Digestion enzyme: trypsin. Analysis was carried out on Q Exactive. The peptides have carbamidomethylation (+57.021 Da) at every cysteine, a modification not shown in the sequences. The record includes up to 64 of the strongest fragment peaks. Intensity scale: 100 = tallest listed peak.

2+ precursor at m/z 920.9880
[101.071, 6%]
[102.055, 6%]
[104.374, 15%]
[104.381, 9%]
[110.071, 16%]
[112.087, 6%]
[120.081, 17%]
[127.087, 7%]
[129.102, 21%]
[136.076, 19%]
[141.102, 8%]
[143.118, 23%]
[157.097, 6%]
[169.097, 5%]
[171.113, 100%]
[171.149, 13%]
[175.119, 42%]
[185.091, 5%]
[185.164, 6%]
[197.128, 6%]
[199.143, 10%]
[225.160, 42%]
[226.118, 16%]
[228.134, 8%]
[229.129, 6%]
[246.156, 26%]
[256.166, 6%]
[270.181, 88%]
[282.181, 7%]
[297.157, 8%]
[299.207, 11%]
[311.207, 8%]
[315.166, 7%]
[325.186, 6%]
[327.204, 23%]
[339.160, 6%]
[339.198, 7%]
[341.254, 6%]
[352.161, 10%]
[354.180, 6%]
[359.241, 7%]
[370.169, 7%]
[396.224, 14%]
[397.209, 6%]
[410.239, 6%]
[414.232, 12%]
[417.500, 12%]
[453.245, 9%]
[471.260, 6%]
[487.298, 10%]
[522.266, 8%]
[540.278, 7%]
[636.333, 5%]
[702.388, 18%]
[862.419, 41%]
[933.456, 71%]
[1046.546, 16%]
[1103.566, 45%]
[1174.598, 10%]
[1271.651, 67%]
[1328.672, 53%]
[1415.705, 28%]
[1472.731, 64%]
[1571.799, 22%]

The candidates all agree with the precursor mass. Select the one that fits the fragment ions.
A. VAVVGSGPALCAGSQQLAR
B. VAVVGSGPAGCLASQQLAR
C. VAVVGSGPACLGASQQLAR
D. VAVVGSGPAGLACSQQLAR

Answer: D
Matching the b and y ions to the spectrum gives 15 for A, 16 for B, 15 for C and 18 for D.

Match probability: 99%
Fragment annotation: 175.119 -> y(1), 246.156 -> y(2), 359.241 -> y(3), 487.298 -> y(4), 702.388 -> y(6), 862.419 -> y(7), 933.456 -> y(8), 1046.546 -> y(9), 1103.566 -> y(10), 1174.598 -> y(11), 1271.651 -> y(12), 636.333 -> y(12)²⁺, 1328.672 -> y(13), 1415.705 -> y(14), 1472.731 -> y(15), 1571.799 -> y(16), 171.113 -> b(2), 270.181 -> b(3), 229.129 -> y(2)-NH3, 143.118 -> a(2), 129.102 -> int. VG-CO, 141.102 -> int. PA-CO, 157.097 -> int. VG, 169.097 -> int. PA, 171.149 -> int. VV-CO, 199.143 -> int. VV, 226.118 -> int. GPA, 256.166 -> int. VVG, 327.204 -> int. AVVG, 410.239 -> int. PAGLA, 101.071 -> imm(Q), 112.087 -> imm(R-NH3)